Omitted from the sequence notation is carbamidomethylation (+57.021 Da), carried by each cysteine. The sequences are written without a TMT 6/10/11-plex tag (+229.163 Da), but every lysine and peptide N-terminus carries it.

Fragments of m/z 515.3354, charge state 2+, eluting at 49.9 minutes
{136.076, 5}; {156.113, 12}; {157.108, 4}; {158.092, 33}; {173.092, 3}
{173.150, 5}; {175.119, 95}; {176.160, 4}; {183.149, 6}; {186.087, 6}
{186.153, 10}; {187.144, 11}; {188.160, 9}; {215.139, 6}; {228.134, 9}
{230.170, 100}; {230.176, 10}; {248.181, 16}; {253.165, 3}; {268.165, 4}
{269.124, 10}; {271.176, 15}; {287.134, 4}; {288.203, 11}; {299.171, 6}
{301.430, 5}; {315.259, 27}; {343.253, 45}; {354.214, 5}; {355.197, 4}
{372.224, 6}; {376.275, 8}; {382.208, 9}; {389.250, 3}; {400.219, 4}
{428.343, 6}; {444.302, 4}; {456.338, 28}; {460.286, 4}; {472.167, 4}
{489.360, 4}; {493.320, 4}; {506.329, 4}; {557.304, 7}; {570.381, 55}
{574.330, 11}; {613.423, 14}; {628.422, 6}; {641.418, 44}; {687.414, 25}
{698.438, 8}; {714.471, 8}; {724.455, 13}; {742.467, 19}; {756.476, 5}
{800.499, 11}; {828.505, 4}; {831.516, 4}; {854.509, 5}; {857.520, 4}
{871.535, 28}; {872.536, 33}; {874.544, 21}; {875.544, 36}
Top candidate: LINATLR
Match confidence: medium
Other possibilities: ILNATLR [very low]
Leucine and isoleucine cannot be told apart here.
Interpreted peaks (top candidate): y1-H2O = 157.108; y1-NH3 = 158.092; internal-AT = 173.092; y1 = 175.119; internal-NA = 186.087; internal-TL-CO = 187.144; internal-TL = 215.139; internal-IN = 228.134; intact tag = 230.170; internal-NAT-H2O = 269.124; y2-NH3 = 271.176; internal-NAT = 287.134; y2 = 288.203; internal-INA = 299.171; a1 = 315.259; b1 = 343.253; y3-NH3 = 372.224; y3 = 389.250; internal-INAT = 400.219; a2 = 428.343; b2 = 456.338; y4 = 460.286; p-H2O++ = 506.329; y5-NH3 = 557.304; b3 = 570.381; y5 = 574.330; a4 = 613.423; b4 = 641.418; y6 = 687.414; a5 = 714.471; b5-H2O = 724.455; b5 = 742.467

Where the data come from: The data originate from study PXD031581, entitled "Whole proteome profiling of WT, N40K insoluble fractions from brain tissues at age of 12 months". Organism(s): Mus musculus. Hippocampus extracted with RIPA; insoluble pellet in 8 M urea/2% SDS, in-gel digestion, TMT labeling, basic pH RP-HPLC into 80 fractions, 2.5 h C18 nanoLC gradient, Q Exactive HF data-dependent MS/MS. Sample details: run type: fraction series; material: hippocampus; time: 12 months of age; extract: RIPA-insoluble fraction (8 M urea, 2% SDS); tmt mix: wild type and N40K transgenic; fraction: 25. Enzyme: trypsin. Instrument: Q Exactive HF (fragmentation by HCD).